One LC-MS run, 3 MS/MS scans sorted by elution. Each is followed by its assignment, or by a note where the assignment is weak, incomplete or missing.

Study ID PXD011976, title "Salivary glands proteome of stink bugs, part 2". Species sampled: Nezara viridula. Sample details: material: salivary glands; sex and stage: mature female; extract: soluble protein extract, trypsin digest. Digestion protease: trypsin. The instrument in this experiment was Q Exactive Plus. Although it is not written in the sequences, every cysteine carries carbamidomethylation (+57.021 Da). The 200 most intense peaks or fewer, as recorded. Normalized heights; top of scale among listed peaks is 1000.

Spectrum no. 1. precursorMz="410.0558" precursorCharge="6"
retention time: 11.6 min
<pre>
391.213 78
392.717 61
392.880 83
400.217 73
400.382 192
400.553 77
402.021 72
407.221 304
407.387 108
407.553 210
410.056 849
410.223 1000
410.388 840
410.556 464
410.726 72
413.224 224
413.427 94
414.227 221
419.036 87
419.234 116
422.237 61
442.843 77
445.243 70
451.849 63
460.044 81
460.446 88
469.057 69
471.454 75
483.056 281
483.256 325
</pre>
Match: unknown

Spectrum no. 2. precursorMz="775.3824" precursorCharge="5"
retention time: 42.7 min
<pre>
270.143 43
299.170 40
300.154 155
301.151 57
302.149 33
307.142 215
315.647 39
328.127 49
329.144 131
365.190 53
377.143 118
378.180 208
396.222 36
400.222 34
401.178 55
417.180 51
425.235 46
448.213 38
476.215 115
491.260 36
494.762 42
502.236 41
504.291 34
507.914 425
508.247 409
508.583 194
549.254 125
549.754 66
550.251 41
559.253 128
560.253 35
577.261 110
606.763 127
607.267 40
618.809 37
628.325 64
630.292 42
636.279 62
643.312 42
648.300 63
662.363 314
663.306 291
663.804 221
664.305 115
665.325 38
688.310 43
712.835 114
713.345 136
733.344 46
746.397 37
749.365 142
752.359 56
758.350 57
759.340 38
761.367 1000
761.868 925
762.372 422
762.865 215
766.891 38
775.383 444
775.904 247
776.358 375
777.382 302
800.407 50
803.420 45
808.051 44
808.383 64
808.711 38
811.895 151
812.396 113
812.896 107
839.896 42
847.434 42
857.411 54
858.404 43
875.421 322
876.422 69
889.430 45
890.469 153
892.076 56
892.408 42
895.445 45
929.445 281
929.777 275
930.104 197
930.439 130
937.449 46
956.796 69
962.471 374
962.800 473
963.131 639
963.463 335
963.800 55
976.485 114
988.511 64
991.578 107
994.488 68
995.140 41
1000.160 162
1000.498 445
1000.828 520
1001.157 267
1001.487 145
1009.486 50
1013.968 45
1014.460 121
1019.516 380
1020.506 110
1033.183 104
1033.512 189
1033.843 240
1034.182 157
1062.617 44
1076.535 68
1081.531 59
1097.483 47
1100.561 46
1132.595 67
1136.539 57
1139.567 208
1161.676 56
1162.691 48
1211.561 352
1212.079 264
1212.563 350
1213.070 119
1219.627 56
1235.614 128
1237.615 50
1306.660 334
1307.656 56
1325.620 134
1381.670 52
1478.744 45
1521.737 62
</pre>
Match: not identified

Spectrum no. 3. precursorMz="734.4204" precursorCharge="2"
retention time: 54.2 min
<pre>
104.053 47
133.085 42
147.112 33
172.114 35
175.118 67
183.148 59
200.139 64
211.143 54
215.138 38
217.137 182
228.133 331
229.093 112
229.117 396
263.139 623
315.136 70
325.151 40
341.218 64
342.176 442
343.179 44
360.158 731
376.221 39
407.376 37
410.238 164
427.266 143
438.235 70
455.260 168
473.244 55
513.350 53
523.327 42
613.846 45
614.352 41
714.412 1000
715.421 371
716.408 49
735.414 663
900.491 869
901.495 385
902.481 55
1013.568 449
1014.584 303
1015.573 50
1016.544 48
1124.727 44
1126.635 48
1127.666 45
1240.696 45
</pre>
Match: LNNLLWPSILER
Match probability: 98%
Monoisotopic mass: 1466.8245 Da
Explained intensity: 53%
Cleavages seen: 6 of 11
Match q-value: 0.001
Matched peaks: 175.118 y1; 200.139 a2; 228.133 b2; 229.093 internal-NN; 325.151 b3-NH3; 341.218 internal-NLL; 342.176 b3; 343.179 b3 M+1; 427.266 a4; 438.235 b4-NH3; 455.260 b4; 714.412 y6; 715.421 y6 M+1; 900.491 y7; 901.495 y7 M+1; 1013.568 y8; 1240.696 y10